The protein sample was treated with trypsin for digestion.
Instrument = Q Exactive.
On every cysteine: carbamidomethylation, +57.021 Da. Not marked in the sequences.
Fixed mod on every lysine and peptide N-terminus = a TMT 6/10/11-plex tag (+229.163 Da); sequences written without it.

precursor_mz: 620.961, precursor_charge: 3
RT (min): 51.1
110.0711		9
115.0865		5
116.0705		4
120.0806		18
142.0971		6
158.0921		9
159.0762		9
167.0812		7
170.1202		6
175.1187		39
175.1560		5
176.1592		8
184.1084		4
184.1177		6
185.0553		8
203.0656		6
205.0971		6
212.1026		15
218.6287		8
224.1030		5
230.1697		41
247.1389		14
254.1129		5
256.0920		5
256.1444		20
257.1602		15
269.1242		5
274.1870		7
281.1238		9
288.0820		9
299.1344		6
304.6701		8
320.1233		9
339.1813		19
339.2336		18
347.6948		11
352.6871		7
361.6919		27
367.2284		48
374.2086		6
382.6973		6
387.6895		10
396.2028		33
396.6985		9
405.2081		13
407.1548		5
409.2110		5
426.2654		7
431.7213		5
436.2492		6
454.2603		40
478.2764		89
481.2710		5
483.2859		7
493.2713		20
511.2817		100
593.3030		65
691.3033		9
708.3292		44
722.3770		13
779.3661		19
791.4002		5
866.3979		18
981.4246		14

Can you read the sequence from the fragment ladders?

Neutral mass 1859.861 Da (precursor m/z 620.961, 3+).

y series (read from the C-terminus; start 19.018, water plus a proton):
y1 175.1187: +156.1009 = R
y2 274.1870: +99.0683 = V
y4 478.2764: +204.0894 = possibly F + G
y5 593.3030: +115.0266 = D
y6 708.3292: +115.0262 = possibly D
y7 779.3661: +71.0369 = A
y8 866.3979: +87.0318 = S
y9 981.4246: +115.0267 = D
From: last y ion; to: whole peptide (MH+); difference: 879.44 = a gap, not read here

Stepping through the b ions from the N-terminus, beginning from a proton (1.007):
b1 367.2284: +366.2211 = H with the terminal +229.16
b2 454.2603: +87.0319 = S
b3 511.2817: +57.0214 = G
b5 722.3770: +211.0953 = possibly N + P

Given the precursor mass, the b ion at 722.3770 and the y ion at 981.4246 break bonds that are 158.07 apart: possibly A + S, or G + T

What the steps support is HSG{211.0953}{158.07}DSA{115.0262}D{204.0894}VR; they leave the rest open.

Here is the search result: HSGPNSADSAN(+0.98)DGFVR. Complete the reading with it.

The gap of 211.0953 is PN, calculated 211.096.
The gap of 158.07 is SA, calculated 158.069.
The gap of 115.0262 is N(+0.98), calculated 115.027.
The gap of 204.0894 is GF, calculated 204.090.
Total: 1859.860 Da calculated, 1859.861 Da from the precursor.

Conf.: secure, 99%
Fragment matches: [(110.07, "imm. H"), (120.08, "imm. F"), (158.09, "y1-17"), (159.08, "internal-SA"), (175.12, "y1"), (184.11, "internal-PN-28"), (184.12, "b1^2+"), (185.06, "internal-DS-18"), (203.07, "internal-DS"), (205.10, "internal-GF"), (212.10, "internal-PN"), (218.63, "b2-18^2+"), (230.17, "tag ion"), (247.14, "b3-18^2+"), (256.14, "b3^2+"), (257.16, "y2-17"), (269.12, "internal-GPN"), (274.19, "y2"), (281.12, "internal-PNS-18"), (288.08, "internal-N(+0.98)DG"), (299.13, "internal-PNS"), (304.67, "b4^2+"), (320.12, "internal-DGF"), (339.23, "a1"), (352.69, "b5-18^2+"), (361.69, "b5^2+"), (367.23, "b1"), (396.20, "b6-18^2+"), (396.70, "b6-17^2+"), (405.21, "b6^2+"), (426.27, "a2"), (431.72, "b7-18^2+"), (436.25, "b2-18"), (454.26, "b2"), (478.28, "y4"), (483.29, "a3"), (493.27, "b3-18"), (511.28, "b3"), (593.30, "y5"), (691.30, "y6-17"), (708.33, "y6"), (722.38, "b5"), (779.37, "y7"), (791.40, "b6-18"), (866.40, "y8"), (981.42, "y9")]